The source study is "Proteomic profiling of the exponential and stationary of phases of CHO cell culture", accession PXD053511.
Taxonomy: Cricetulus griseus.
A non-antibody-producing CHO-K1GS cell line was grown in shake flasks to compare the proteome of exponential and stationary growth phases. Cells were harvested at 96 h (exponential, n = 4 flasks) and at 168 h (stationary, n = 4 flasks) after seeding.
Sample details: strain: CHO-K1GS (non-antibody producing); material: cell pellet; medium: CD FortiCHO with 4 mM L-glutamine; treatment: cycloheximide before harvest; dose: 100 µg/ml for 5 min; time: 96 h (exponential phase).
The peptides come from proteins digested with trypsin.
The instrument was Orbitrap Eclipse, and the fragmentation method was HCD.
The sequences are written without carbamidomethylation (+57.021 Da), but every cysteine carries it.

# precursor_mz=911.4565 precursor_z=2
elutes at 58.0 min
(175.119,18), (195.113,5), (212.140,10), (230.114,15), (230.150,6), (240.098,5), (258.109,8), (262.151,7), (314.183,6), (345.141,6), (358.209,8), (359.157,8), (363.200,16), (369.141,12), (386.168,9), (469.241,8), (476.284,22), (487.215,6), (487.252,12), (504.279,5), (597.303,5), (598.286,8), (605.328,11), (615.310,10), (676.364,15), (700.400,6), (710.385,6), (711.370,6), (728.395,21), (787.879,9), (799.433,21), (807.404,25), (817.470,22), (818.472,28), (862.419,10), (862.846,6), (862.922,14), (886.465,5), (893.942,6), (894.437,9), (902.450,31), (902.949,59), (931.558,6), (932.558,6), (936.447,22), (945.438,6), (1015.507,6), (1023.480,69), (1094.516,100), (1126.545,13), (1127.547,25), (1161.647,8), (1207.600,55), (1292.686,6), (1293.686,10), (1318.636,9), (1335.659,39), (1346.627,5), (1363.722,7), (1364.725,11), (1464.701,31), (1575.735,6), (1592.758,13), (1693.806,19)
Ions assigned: 175.119 is y1; 212.140 is b2-H2O; 230.114 is int. TQ; 230.150 is b2; 240.098 is int. QE-H2O; 258.109 is int. QE; 262.151 is y2; 358.209 is b3; 359.157 is int. TQE; 363.200 is y3; 386.168 is int. QEQ; 469.241 is b4-H2O; 476.284 is y4; 487.215 is int. TQEQ; 487.252 is b4; 597.303 is b5-H2O; 598.286 is b5-NH3; 605.328 is y5; 615.310 is b5; 676.364 is y6; 700.400 is a6; 710.385 is b6-H2O; 711.370 is b6-NH3; 728.395 is b6; 787.879 is y14-H2O 2+; 799.433 is b7; 807.404 is y7; 886.465 is b8; 902.450 is precursor-H2O 2+; 902.949 is precursor-NH3 2+; 936.447 is y8; 1015.507 is b9; 1023.480 is y9; 1094.516 is y10; 1207.600 is y11; 1318.636 is y12-NH3; 1335.659 is y12; 1346.627 is b12; 1464.701 is y13; 1575.735 is y14-NH3; 1592.758 is y14; 1693.806 is y15
Top hit: KTQEQLASEMAELTSR
Est. probability: 0.99
Modified residues: none | Elemental formula: C74H128N22O29S | Calculated monoisotopic mass: 1820.8938 Da | Precursor error: +2.5 ppm | Share of listed intensity explained: 77% | Backbone bonds with an ion: 15 of 15 | Neutral mass: 1820.898 Da